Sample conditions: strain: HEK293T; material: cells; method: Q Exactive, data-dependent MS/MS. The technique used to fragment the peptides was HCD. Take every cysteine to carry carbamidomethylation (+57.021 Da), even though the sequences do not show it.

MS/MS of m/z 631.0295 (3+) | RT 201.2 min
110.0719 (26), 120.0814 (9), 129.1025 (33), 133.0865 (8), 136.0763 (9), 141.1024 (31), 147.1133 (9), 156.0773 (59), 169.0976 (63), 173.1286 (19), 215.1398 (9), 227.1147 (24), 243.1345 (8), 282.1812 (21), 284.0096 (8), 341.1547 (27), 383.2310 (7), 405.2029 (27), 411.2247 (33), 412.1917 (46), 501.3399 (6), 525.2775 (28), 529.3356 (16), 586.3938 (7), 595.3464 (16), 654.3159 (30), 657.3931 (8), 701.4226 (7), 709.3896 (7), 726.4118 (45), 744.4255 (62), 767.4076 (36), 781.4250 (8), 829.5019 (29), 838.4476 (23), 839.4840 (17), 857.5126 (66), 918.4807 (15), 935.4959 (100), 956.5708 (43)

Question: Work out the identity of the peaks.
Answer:
935.4959  y9
857.5126  b8
169.0976  int PA
744.4255  b7
156.0773  y1
412.1917  y4
726.4118  b7-H2O
956.5708  b9
767.4076  y7
411.2247  int PALE
141.1024  int PA-CO
654.3159  y6
525.2775  y5
341.1547  y3
110.0719  imm. H
227.1147  y2
838.4476  y8
282.1812  int PAL
839.4840  b8-H2O
595.3464  int PALEIA
529.3356  b5
918.4807  y9-NH3
215.1398  int LE-CO
657.3931  b6
243.1345  int LE
501.3399  a5

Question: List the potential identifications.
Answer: KISSIQSIVPALEIANAH, probability 0.99